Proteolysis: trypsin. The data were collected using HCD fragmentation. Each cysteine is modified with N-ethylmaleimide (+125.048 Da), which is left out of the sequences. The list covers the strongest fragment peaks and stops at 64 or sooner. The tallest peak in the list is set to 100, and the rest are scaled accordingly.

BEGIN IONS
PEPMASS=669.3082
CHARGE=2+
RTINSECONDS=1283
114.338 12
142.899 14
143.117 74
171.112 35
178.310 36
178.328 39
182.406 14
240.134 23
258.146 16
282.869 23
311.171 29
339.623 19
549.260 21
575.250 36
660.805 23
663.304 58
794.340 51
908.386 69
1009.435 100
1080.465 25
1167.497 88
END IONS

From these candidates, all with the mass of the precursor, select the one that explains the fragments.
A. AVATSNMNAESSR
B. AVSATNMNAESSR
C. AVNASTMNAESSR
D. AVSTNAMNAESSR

The answer is AVSATNMNAESSR, option B.

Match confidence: almost certain
Peaks accounted for: 143.117 = a2; 171.112 = b2; 240.134 = b3-H2O; 258.146 = b3; 311.171 = b4-H2O; 549.260 = y5; 575.250 = y11-H2O²⁺; 663.304 = y6; 794.340 = y7; 908.386 = y8; 1009.435 = y9; 1080.465 = y10; 1167.497 = y11